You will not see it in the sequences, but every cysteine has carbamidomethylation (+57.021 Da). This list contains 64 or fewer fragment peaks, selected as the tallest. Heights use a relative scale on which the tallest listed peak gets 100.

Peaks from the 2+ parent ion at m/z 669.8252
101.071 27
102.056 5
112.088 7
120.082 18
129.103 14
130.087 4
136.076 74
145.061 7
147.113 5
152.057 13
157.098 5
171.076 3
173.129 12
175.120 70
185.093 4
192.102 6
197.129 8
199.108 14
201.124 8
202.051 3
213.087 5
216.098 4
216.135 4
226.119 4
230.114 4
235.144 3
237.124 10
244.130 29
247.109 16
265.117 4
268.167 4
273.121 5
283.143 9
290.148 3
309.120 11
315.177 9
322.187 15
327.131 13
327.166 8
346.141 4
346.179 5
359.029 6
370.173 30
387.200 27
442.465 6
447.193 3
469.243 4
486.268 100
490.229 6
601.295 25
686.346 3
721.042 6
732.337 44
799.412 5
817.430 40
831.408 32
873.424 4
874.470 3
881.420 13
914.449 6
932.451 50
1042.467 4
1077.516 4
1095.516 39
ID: SGVYTVMDVPDR - secure, 99%
Modifications: none
Chemical formula: C57H91N15O20S
Intensity explained: 71%
Stretches of unproven order: S1-G2
Peak identities: 175.12 [y1], 290.15 [y2], 387.20 [y3], 486.27 [y4], 601.30 [y5], 732.34 [y6], 831.41 [y7], 932.45 [y8], 1095.52 [y9], 145.06 [b2], 244.13 [b3], 273.12 [y2-NH3], 370.17 [y3-NH3], 469.24 [y4-NH3], 914.45 [y8-H2O], 1077.52 [y9-H2O], 226.12 [b3-H2O], 490.23 [b5-H2O], 216.14 [a3], 129.10 [internal-GV-CO], 157.10 [internal-GV], 173.13 [internal-TV-CO], 185.09 [internal-PD-CO], 197.13 [internal-VP], 201.12 [internal-TV], 213.09 [internal-PD], 237.12 [internal-YT-CO], 247.11 [internal-YT-H2O], 265.12 [internal-YT], 346.14 [internal-VMD], 447.19 [internal-TVMD], 112.09 [Imm-R-NH3], 136.08 [Imm-Y]

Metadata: Protein digestion was performed with trypsin. The instrument in this experiment was Q Exactive.